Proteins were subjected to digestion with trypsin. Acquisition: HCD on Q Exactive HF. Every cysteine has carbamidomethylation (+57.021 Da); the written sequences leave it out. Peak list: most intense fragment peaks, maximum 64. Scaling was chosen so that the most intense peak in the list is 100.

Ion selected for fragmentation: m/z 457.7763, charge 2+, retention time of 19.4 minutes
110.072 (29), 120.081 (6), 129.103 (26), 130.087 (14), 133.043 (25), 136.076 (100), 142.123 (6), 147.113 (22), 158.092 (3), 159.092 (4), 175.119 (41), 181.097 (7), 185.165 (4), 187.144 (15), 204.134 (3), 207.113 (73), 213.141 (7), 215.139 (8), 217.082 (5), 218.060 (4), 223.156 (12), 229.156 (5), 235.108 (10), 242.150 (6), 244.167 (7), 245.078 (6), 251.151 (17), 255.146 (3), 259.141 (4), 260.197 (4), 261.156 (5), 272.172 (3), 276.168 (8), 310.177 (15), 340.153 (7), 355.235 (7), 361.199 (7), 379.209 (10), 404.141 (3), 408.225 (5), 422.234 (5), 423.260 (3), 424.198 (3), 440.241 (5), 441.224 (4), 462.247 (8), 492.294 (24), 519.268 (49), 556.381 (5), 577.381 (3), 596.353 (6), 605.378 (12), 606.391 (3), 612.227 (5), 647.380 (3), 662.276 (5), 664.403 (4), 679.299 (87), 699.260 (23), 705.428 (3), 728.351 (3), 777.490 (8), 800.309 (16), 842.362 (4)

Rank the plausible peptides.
{"HLQIIYK": "confident, 99%"}

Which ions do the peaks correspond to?
147.113 → y1
310.177 → y2
423.260 → y3
664.403 → y5
777.490 → y6
251.151 → b2
379.209 → b3
492.294 → b4
605.378 → b5
129.103 → y1-H2O
130.087 → y1-NH3
647.380 → y5-NH3
361.199 → b3-H2O
223.156 → a2
577.381 → a5
355.235 → int. LQI
110.072 → Imm-H
136.076 → Imm-Y

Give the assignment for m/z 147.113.
Assignment for m/z 147.113: y1, i.e. the last residue (K), charge 1+.

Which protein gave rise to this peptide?
Alpha-1,4 glucan phosphorylase (pygl, Q5RKM9), residues 399 to 405.

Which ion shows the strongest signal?
That's Imm-Y at m/z 136.076, in other words the immonium ion of tyrosine.

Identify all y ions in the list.
y1, y2, y3, y5 and y6.